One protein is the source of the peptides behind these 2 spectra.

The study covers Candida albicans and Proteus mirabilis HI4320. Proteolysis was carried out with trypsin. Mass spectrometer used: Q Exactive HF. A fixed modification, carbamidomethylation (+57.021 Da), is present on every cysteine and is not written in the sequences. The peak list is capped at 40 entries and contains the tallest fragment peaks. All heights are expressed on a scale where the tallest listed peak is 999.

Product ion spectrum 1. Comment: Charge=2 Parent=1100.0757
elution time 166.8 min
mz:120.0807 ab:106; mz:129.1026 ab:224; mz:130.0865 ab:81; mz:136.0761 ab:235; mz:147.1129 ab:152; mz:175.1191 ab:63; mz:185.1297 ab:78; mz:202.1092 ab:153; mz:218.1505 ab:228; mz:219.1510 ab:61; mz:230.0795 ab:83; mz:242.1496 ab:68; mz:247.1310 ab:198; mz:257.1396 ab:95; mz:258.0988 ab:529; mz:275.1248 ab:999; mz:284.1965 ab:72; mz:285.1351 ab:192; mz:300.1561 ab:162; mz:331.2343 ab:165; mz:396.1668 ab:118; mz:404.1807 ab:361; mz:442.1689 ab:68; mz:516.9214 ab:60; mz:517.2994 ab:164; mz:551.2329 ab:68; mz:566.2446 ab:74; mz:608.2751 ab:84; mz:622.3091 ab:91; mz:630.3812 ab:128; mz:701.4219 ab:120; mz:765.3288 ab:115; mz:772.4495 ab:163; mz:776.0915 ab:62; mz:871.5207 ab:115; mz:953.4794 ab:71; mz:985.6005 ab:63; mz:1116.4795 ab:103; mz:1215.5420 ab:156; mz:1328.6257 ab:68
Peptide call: HHFEVDTSYVIVAALGELAK [0.99]
Peaks accounted for:
mz:120.0807 ab:106 "F immonium"; mz:129.1026 ab:224 "y1-H2O"; mz:130.0865 ab:81 "y1-NH3"; mz:136.0761 ab:235 "Y immonium"; mz:147.1129 ab:152 "y1"; mz:175.1191 ab:63 "n/a"; mz:185.1297 ab:78 "AL internal"; mz:202.1092 ab:153 "n/a"; mz:218.1505 ab:228 "y2"; mz:219.1510 ab:61 "n/a"; mz:230.0795 ab:83 "n/a"; mz:242.1496 ab:68 "VAA internal"; mz:247.1310 ab:198 "a2"; mz:257.1396 ab:95 "HF-CO internal"; mz:258.0988 ab:529 "n/a"; mz:275.1248 ab:999 "b2"; mz:284.1965 ab:72 "IVA internal"; mz:285.1351 ab:192 "HF internal"; mz:300.1561 ab:162 "LGE internal"; mz:331.2343 ab:165 "y3"; mz:396.1668 ab:118 "n/a"; mz:404.1807 ab:361 "b3-H2O"; mz:442.1689 ab:68 "n/a"; mz:516.9214 ab:60 "n/a"; mz:517.2994 ab:164 "y5"; mz:551.2329 ab:68 "b4"; mz:566.2446 ab:74 "n/a"; mz:608.2751 ab:84 "b10++"; mz:622.3091 ab:91 "n/a"; mz:630.3812 ab:128 "y6"; mz:701.4219 ab:120 "y7"; mz:765.3288 ab:115 "b6"; mz:772.4495 ab:163 "y8"; mz:776.0915 ab:62 "n/a"; mz:871.5207 ab:115 "y9"; mz:953.4794 ab:71 "n/a"; mz:985.6005 ab:63 "n/a"; mz:1116.4795 ab:103 "b9"; mz:1215.5420 ab:156 "b10"; mz:1328.6257 ab:68 "b11"

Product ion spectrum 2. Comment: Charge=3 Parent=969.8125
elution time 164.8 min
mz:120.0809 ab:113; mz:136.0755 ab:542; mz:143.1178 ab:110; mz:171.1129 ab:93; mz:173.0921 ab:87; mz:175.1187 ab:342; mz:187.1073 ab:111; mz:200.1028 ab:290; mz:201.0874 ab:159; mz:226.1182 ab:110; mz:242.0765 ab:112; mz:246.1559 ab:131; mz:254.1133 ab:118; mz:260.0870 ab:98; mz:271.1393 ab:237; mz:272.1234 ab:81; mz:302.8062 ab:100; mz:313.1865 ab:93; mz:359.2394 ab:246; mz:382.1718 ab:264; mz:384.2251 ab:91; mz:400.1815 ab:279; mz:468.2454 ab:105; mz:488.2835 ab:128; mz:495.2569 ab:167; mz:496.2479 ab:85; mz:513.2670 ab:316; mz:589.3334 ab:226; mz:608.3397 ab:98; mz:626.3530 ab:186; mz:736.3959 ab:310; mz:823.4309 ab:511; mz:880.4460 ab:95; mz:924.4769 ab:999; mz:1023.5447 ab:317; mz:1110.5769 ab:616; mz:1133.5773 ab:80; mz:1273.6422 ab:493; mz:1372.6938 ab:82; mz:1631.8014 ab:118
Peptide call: EAAQILSTEYGIGSDVYSVTSFTELAR [0.99]
Peaks accounted for:
mz:120.0809 ab:113 "F immonium"; mz:136.0755 ab:542 "Y immonium"; mz:143.1178 ab:110 "GI-CO internal"; mz:171.1129 ab:93 "GI internal"; mz:173.0921 ab:87 "a2"; mz:175.1187 ab:342 "y1"; mz:187.1073 ab:111 "SV internal"; mz:200.1028 ab:290 "AQ internal"; mz:201.0874 ab:159 "b2"; mz:226.1182 ab:110 "n/a"; mz:242.0765 ab:112 "GSD-H2O internal"; mz:246.1559 ab:131 "y2"; mz:254.1133 ab:118 "b3-H2O"; mz:260.0870 ab:98 "GSD internal"; mz:271.1393 ab:237 "AAQ internal"; mz:272.1234 ab:81 "b3"; mz:302.8062 ab:100 "n/a"; mz:313.1865 ab:93 "AQI internal"; mz:359.2394 ab:246 "y3"; mz:382.1718 ab:264 "b4-H2O"; mz:384.2251 ab:91 "AAQI internal"; mz:400.1815 ab:279 "b4"; mz:468.2454 ab:105 "n/a"; mz:488.2835 ab:128 "y4"; mz:495.2569 ab:167 "b5-H2O"; mz:496.2479 ab:85 "n/a"; mz:513.2670 ab:316 "b5"; mz:589.3334 ab:226 "y5"; mz:608.3397 ab:98 "b6-H2O"; mz:626.3530 ab:186 "b6"; mz:736.3959 ab:310 "y6"; mz:823.4309 ab:511 "y7"; mz:880.4460 ab:95 "n/a"; mz:924.4769 ab:999 "y8"; mz:1023.5447 ab:317 "y9"; mz:1110.5769 ab:616 "y10"; mz:1133.5773 ab:80 "n/a"; mz:1273.6422 ab:493 "y11"; mz:1372.6938 ab:82 "n/a"; mz:1631.8014 ab:118 "y15"

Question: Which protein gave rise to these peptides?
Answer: Pyruvate dehydrogenase E1 component (aceE, B4F0Y8, Proteus mirabilis).

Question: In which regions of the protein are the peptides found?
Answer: EAAQILSTEYGIGSDVYSVTSFTELAR (742-768), HHFEVDTSYVIVAALGELAK (841-860).

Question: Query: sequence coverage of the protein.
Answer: That is 47 of 888 residues, so 5%.